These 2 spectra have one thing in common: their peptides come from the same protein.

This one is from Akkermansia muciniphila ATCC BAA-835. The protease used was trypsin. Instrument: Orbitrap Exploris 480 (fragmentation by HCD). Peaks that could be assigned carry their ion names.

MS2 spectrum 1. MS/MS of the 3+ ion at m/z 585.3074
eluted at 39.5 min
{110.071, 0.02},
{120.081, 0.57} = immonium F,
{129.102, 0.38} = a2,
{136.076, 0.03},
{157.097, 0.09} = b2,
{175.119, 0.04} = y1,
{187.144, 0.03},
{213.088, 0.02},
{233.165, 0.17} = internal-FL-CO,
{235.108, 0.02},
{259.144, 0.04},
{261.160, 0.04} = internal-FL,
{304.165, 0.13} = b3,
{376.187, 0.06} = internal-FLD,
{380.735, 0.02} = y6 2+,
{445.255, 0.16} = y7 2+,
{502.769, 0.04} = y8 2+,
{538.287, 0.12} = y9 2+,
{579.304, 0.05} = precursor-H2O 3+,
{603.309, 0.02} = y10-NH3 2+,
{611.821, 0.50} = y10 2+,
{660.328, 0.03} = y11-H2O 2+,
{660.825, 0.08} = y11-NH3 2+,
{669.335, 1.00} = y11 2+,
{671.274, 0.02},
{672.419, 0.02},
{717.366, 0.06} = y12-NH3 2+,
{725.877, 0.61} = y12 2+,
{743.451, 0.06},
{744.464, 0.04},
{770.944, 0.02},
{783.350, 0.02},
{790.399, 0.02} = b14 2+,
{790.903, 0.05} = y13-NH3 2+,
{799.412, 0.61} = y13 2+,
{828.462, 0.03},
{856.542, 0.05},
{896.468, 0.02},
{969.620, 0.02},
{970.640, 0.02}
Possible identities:
- GVFLDFADEIKRMGR - very high, 99%

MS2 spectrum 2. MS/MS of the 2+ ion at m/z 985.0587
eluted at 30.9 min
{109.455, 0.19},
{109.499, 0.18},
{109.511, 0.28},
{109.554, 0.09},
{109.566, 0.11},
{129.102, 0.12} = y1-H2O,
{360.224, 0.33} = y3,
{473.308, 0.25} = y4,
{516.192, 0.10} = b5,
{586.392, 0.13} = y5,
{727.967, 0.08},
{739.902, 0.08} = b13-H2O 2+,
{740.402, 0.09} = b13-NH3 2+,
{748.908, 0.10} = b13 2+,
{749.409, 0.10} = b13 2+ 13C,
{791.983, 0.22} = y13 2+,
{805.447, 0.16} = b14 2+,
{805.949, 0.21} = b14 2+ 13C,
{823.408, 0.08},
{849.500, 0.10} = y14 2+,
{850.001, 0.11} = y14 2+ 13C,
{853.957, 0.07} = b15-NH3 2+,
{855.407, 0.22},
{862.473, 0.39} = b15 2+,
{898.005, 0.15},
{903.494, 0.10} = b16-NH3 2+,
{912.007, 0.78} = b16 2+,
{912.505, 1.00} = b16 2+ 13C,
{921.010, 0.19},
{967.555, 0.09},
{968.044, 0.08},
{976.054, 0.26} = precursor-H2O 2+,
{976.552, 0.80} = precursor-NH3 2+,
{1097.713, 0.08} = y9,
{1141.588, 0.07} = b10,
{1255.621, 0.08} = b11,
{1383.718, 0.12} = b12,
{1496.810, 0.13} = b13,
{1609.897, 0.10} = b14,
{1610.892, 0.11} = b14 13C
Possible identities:
- AAEDEVKERINKLLNVK - very high, 99%

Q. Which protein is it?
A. succinate dehydrogenase (Amuc_0985, B2UQS9).

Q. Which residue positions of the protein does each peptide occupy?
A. GVFLDFADEIKRMGR (368-382), AAEDEVKERINKLLNVK (492-508).

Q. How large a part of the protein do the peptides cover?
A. Out of 652 residues, 32; that is 5%.